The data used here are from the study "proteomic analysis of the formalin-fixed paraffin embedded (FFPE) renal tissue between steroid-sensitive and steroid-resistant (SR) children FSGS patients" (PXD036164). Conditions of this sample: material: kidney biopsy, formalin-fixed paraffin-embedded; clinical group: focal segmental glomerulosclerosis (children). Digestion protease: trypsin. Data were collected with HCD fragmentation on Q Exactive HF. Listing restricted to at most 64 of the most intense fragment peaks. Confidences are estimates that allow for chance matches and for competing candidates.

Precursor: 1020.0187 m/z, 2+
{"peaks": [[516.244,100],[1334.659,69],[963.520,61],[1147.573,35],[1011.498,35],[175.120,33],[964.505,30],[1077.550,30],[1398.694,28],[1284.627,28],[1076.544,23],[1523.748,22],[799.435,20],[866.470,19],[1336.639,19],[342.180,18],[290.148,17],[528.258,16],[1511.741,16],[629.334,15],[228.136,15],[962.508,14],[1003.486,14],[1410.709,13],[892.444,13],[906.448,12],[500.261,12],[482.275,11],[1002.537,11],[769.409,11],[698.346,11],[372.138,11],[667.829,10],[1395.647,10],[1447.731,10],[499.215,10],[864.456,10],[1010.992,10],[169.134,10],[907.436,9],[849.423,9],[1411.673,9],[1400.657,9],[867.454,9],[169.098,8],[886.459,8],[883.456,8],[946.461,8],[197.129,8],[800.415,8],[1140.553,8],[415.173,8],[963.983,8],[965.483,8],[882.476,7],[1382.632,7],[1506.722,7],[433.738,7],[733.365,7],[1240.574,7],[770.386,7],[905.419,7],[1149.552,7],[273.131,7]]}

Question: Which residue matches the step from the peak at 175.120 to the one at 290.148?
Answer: The gap equals 115.028 and corresponds to aspartate (D), which has a residue mass of 115.027.

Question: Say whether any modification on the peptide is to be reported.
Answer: Negative.

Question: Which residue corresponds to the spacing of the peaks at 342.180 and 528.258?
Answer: The interval measures 186.078 and matches tryptophan (W), residue mass 186.079.

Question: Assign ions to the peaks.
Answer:
175.12	y1 +R
290.15	y2 +D
516.24	y4 +PE
629.33	y5 +I
799.44	y7 +GL
962.51	y8 +Y
1076.54	y9 +N
1147.57	y10 +A
1284.63	y11 +H
1398.69	y12 +N
1511.74	y13 +L
849.42	y14²⁺ +W
906.45	y15²⁺ +N
228.14	b2 +IN
342.18	b3 +N
528.26	b4 +W
892.44	b7 +LNH
1240.57	b10 +ANY
1410.71	b12 +GL
1523.75	b13 +I
499.22	y4-NH3
946.46	b8-NH3
1506.72	b13-NH3
500.26	a4
864.46	a7
1010.99	p-H2O²⁺
1011.50	p-NH3²⁺
415.17	internal NNW
1077.55	y9 M+1

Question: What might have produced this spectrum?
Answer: INNWLNHANYGLIPEDR
Probability: 99%

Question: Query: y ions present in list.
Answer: y1, y2, y4, y5, y7, y8, y9, y10, y11, y12, y13, y14 and y15.

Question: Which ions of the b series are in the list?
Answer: b2, b3, b4, b7, b10, b12 and b13.